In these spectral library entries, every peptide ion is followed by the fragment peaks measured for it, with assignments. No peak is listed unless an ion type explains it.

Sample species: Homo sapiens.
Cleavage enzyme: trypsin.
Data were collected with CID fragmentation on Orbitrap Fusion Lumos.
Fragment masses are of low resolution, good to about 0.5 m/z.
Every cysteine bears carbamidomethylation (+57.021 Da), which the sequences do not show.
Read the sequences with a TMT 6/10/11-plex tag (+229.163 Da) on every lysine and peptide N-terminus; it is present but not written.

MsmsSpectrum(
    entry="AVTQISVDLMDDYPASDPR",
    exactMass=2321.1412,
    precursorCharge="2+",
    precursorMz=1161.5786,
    msms=[(400.27, 0.12, "b2"), (401.33, 0.02, "b2 13C"), (457.25, 0.04, "y4-NH3"), (501.33, 0.12, "b3"), (502.19, 0.04, "b3 13C"), (601.42, 0.07, "a4"), (611.44, 0.07, "b4-H2O"), (629.42, 0.29, "b4"), (630.45, 0.12, "b4 13C"), (642.43, 0.13, "y6"), (643.29, 0.07, "y6 13C"), (714.48, 0.07, "a5"), (742.48, 0.39, "b5"), (743.40, 0.20, "b5 13C"), (805.41, 0.95, "y7"), (806.33, 0.59, "y7 13C"), (811.45, 0.04, "b6-H2O"), (829.55, 0.18, "b6"), (830.55, 0.07, "b6 13C"), (910.60, 0.20, "b7-H2O"), (920.43, 0.39, "y8"), (928.57, 0.21, "b7"), (929.66, 0.11, "b7 13C"), (1011.96, 0.19, "y18^2"), (1015.62, 0.03, "a8"), (1035.40, 0.08, "y9"), (1043.59, 0.71, "b8"), (1279.55, 0.39, "y11"), (1287.71, 0.19, "b10"), (1394.55, 0.12, "y12"), (1402.76, 0.52, "b11"), (1493.74, 0.04, "y13"), (1500.75, 0.05, "b12-NH3"), (1501.64, 0.04, "b12-NH3 13C"), (1517.72, 1.00, "b12"), (1580.67, 0.26, "y14"), (1680.79, 0.29, "b13"), (1693.68, 0.08, "y15")]
)
Probability correct: 0.99

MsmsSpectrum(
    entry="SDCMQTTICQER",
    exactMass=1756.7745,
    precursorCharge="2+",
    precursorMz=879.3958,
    msms=[(317.21, 0.04, "b1"), (432.22, 0.45, "y3 or b2"), (564.28, 0.06, "a3"), (575.26, 0.12, "y4-NH3 or b3-NH3"), (592.30, 0.24, "y4 or b3"), (688.38, 0.02, "y5-NH3"), (695.26, 0.07, "a4"), (705.35, 0.09, "y5"), (723.38, 0.12, "b4"), (806.42, 0.13, "y6"), (807.38, 0.06, "y6 13C"), (823.35, 0.04, "a5"), (833.26, 0.02, "b5-H2O"), (851.35, 0.25, "b5"), (870.38, 0.23, "parent-H2O^2"), (889.34, 0.02, "y7-H2O"), (907.42, 0.16, "y7"), (908.46, 0.06, "y7 13C"), (934.50, 0.07, "b6-H2O"), (952.44, 0.12, "b6"), (1017.39, 0.02, "y8-H2O"), (1018.46, 0.05, "y8-NH3"), (1035.54, 0.31, "y8"), (1036.62, 0.02, "y8 13C"), (1053.47, 0.15, "b7"), (1138.55, 0.03, "a8"), (1148.54, 0.18, "b8-H2O or y9-H2O"), (1166.53, 0.39, "y9"), (1167.63, 0.02, "y9 13C"), (1326.56, 1.00, "y10"), (1327.53, 0.07, "y10 13C"), (1441.61, 0.16, "y11"), (1454.65, 0.05, "b10"), (1555.64, 0.04, "a11"), (1583.68, 0.27, "b11"), (1584.68, 0.02, "b11 13C")]
)
Probability correct: 0.99

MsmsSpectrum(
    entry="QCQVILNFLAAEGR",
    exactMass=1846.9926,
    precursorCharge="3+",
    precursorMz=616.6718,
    msms=[(232.17, 0.14, "y2"), (361.24, 0.19, "y3"), (373.30, 0.21, "y7-H2O^2 or b4^2"), (432.27, 0.48, "y4"), (433.25, 0.13, "y4 13C"), (496.00, 0.13, "y9^2"), (503.28, 0.59, "y5"), (504.34, 0.27, "y5 13C"), (552.42, 0.10, "y10^2"), (608.08, 0.42, "b8-H2O^2"), (646.39, 0.07, "b3"), (664.42, 0.10, "b9-H2O^2"), (673.81, 1.00, "b9^2"), (708.91, 0.20, "b10^2"), (763.51, 0.11, "y7"), (858.53, 0.30, "b5"), (877.50, 0.18, "y8"), (971.61, 0.06, "b6"), (972.61, 0.09, "y9-H2O"), (973.63, 0.07, "y9-H2O 13C"), (990.52, 0.06, "y9")]
)
Probability correct: 0.99